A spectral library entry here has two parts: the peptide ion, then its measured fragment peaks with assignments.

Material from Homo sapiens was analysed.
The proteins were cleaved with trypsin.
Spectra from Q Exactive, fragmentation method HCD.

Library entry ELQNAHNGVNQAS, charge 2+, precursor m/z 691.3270
(101.07, 95) <immonium Q>|(102.05, 21) <a1>|(106.05, 32) <y1>|(110.07, 40) <immonium H>|(115.05, 12)|(129.07, 14)|(129.10, 12)|(132.08, 52)|(136.08, 12)|(148.06, 10)|
(159.08, 19) <y2-H2O>|(167.09, 19)|(172.11, 12) <int. QA-CO>|(177.09, 19) <y2>|(197.13, 35)|(198.09, 13)|(199.18, 31)|(200.10, 16) <int. QA>|(215.14, 91) <a2>|(225.10, 14)|
(225.12, 38) <b2-H2O>|(226.08, 39)|(227.17, 19)|(242.15, 10) <int. LQ>|(243.11, 100) <int. QN>|(243.13, 20) <b2>|(263.09, 33)|(269.12, 13)|(270.11, 12)|(287.13, 25) <y3-H2O>|
(297.12, 14)|(300.08, 13)|(300.13, 10)|(306.11, 11)|(314.15, 23) <int. QNA>|(318.09, 27)|(353.18, 37) <b3-H2O>|(424.19, 25)|(447.13, 13)|(450.16, 12)|
(465.15, 41)|(522.24, 10)|(538.26, 10) <b5-H2O>|(578.23, 20)|(593.28, 11)|(594.28, 18) <b11-H2O^2>|(594.78, 16) <b11-NH3^2>|(603.28, 13) <b11^2>|(693.33, 11) <b6>|(704.31, 12)|
(707.32, 12)|(721.33, 14)|(807.37, 11) <b7>|(835.38, 15)|(846.39, 24) <b8-H2O>|(847.37, 12) <b8-NH3>|(864.40, 15) <b8>|(928.42, 10)|(935.46, 11)|(945.45, 37) <b9-H2O>|
(963.46, 42) <b9>|(964.45, 14)|(1059.49, 15) <b10-H2O>|(1077.51, 30) <b10>
How sure: very high, 99%

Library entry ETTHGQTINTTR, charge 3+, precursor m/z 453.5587
(101.07, 3) <immonium Q>|(102.05, 8) <a1>|(110.07, 15) <immonium H>|(115.09, 2)|(116.07, 3)|(120.08, 6)|(127.09, 5)|(129.10, 4)|(130.09, 2)|(140.07, 7)|
(147.11, 2)|(158.09, 6) <y1-NH3>|(159.08, 2)|(167.08, 2)|(167.09, 2) <int. HG-CO>|(169.13, 2)|(175.12, 20) <y1>|(185.09, 8)|(187.14, 6)|(195.09, 4) <int. HG>|
(203.10, 3) <a2>|(213.09, 5) <b2-H2O>|(216.10, 4) <int. NT>|(237.13, 3) <y4-H2O^2>|(239.11, 5) <int. TH>|(259.14, 8) <y2-NH3>|(276.17, 9) <y2>|(289.10, 4)|(296.13, 2)|(307.15, 3)|
(337.65, 5)|(346.16, 3)|(346.66, 4)|(360.15, 7)|(369.16, 5) <b7-H2O^2>|(377.21, 19) <y3>|(394.19, 3)|(402.25, 2)|(402.70, 4)|(406.18, 2)|
(423.20, 6)|(447.23, 3)|(451.19, 10) <b4-H2O>|(456.22, 2)|(469.20, 2) <b4>|(473.25, 9) <y4-H2O>|(474.23, 20) <y4-NH3>|(491.26, 100) <y4>|(502.22, 7)|(508.21, 9) <b5-H2O>|
(525.24, 15)|(587.31, 3) <y5-NH3>|(604.34, 9) <y5>|(608.28, 3)|(636.27, 20) <b6-H2O>|(654.28, 3) <b6>|(693.29, 5)|(702.28, 2)|(705.39, 3) <y6>|(709.33, 3)|
(719.31, 19)|(737.32, 18) <b7-H2O>|(755.33, 7) <b7>|(890.47, 3) <y8>
How sure: very high, 99%

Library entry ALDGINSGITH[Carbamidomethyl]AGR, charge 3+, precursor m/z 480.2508
(102.05, 10)|(110.07, 3) <immonium H>|(120.08, 5)|(129.10, 3)|(130.09, 2)|(131.12, 3)|(143.12, 15) <int. GI-CO>|(145.06, 2) <int. SG>|(147.11, 2)|(157.13, 100) <a2>|
(158.09, 2) <y1-NH3>|(166.09, 3)|(171.11, 4) <int. GI>|(173.06, 3) <int. DG>|(174.09, 2) <int. NS-CO>|(175.12, 5) <y1>|(183.11, 2)|(185.13, 25) <b2>|(191.97, 2)|(201.12, 3) <int. LD-CO>|
(202.08, 6) <int. NS>|(205.12, 3)|(228.13, 3) <int. IN>|(229.12, 4) <int. LD>|(232.14, 2) <y2>|(240.13, 3) <int. SGI-H2O>|(242.15, 5)|(251.07, 2)|(258.14, 4) <int. SGI>|(259.11, 3) <int. NSG>|
(277.12, 3)|(283.05, 3)|(285.16, 3) <int. GIN>|(286.14, 8) <int. LDG>|(299.66, 2) <y5^2>|(300.16, 6) <b3>|(303.18, 3) <y3>|(305.11, 6)|(328.15, 6)|(357.18, 2) <b4>|
(370.16, 13)|(384.71, 5) <y7^2>|(388.18, 2)|(428.23, 9) <y8^2>|(461.19, 65)|(468.22, 3)|(476.73, 6) <y9-NH3^2>|(485.25, 18) <y9^2>|(486.24, 4)|(497.26, 3) <y4>|
(541.79, 3) <y10^2>|(561.79, 2) <y11-NH3^2>|(570.30, 10) <y11^2>|(598.31, 14) <y5>|(610.30, 2)|(618.81, 3) <y12-H2O^2>|(619.30, 5) <y12-NH3^2>|(627.81, 17) <y12^2>|(711.39, 4) <y6>|(768.41, 14) <y7>|
(838.42, 2)|(855.44, 12) <y8>|(952.46, 3) <y9-NH3>|(969.49, 16) <y9>
How sure: high, 90%

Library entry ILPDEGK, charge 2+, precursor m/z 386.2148
(101.07, 2)|(102.05, 1) <immonium E>|(110.07, 5)|(115.05, 2)|(115.09, 1)|(115.96, 2)|(120.08, 9)|(129.07, 3)|(129.10, 20) <y1-H2O>|(130.06, 2)|
(130.09, 7) <y1-NH3>|(132.08, 11)|(132.10, 3)|(136.08, 2)|(141.10, 2)|(143.12, 3)|(147.11, 9) <y1>|(157.06, 3)|(158.09, 2)|(167.09, 4)|
(169.06, 2)|(174.09, 5)|(175.11, 4)|(175.12, 4)|(177.10, 10)|(183.11, 2)|(183.15, 4) <int. LP-CO>|(185.09, 5) <int. PD-CO>|(186.09, 2)|(186.12, 6) <y2-H2O>|
(187.11, 3) <y2-NH3>|(189.12, 3)|(195.08, 1)|(199.18, 100) <a2>|(201.12, 3)|(202.08, 2)|(204.13, 26) <y2>|(211.14, 2) <int. LP>|(213.09, 18) <int. PD>|(227.17, 20) <b2>|
(244.16, 6)|(251.07, 2)|(262.15, 2)|(273.13, 21) <y5^2>|(286.18, 5)|(302.10, 3) <int. DEG>|(303.20, 2)|(314.13, 3)|(315.17, 22) <y3-H2O>|(333.18, 27) <y3>|
(342.13, 17) <int. PDE>|(361.22, 4)|(363.95, 2)|(381.14, 1)|(399.15, 7) <int. PDEG>|(417.16, 6)|(444.21, 2)|(448.20, 16) <y4>|(474.30, 5)|(484.20, 1)|
(527.25, 6) <y5-H2O>|(545.26, 93) <y5>|(571.36, 8)|(658.34, 4) <y6>
How sure: very high, 99%

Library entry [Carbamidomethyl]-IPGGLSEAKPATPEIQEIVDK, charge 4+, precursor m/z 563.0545
(101.07, 9) <immonium Q>|(102.05, 9) <immonium E>|(110.07, 5)|(120.08, 14)|(124.08, 5)|(129.10, 25) <y1-H2O>|(130.09, 9) <y1-NH3>|(133.09, 15)|(141.10, 7) <int. PA-CO>|(143.12, 100) <a1>|
(147.11, 22) <y1>|(155.08, 3) <int. PG>|(169.10, 13) <int. PA>|(171.11, 6) <b1>|(176.11, 6)|(177.11, 5)|(192.10, 9)|(199.11, 10) <int. TP>|(203.10, 13)|(212.10, 9) <int. PGG>|
(215.14, 3)|(226.12, 3)|(227.10, 26) <int. PE>|(231.17, 7)|(240.17, 5) <a2>|(242.15, 9) <int. IQ>|(244.13, 5) <y2-H2O>|(248.13, 12)|(252.13, 5) <int. PAT-H2O>|(258.11, 8) <int. QE>|
(262.14, 29) <y2>|(263.10, 11)|(270.14, 13) <int. PAT>|(297.19, 7) <a3>|(314.96, 23)|(325.19, 8) <b3>|(334.14, 31)|(346.03, 6)|(354.16, 3)|(357.19, 5) <y6-H2O^2>|
(361.21, 22) <y3>|(371.19, 15) <int. EIQ>|(398.24, 7) <int. KPAT>|(474.29, 14) <y4>|(495.29, 10) <b5>|(510.11, 28)|(528.12, 9)|(535.79, 5) <y9^2>|(581.32, 9) <b12-H2O^2>|(581.81, 5) <b12-NH3^2>|
(585.31, 6)|(590.32, 8) <b12^2>|(603.33, 19) <y5>|(604.33, 7)|(612.30, 6)|(618.81, 5)|(703.87, 6)|(711.37, 3) <b7>|(713.38, 6) <y6-H2O>|(714.37, 16) <y6-NH3>|
(715.36, 6)|(731.39, 23) <y6>|(782.40, 7) <b8>|(844.48, 12) <y7>
How sure: high, 90%